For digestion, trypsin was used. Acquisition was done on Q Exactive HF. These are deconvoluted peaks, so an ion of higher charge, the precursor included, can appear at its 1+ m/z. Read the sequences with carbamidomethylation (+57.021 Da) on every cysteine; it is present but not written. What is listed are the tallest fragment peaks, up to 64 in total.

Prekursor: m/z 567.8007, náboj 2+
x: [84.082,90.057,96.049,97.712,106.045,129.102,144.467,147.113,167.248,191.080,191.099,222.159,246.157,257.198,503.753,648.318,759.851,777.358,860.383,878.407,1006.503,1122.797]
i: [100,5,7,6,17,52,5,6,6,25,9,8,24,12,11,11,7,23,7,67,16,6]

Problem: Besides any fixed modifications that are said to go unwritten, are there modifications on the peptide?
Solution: None to report.

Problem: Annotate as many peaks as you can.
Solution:
84.082: Imm-K-NH3
246.157: y2
257.198: b2
503.753: y9^2
648.318: y6
777.358: y7
878.407: y8
1006.503: y9

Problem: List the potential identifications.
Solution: KKTEAMAEAR (prob. 0.99)

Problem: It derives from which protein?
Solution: Translation initiation factor IF-3 (infC, A0ABY3ZBD8), residues 142 to 151.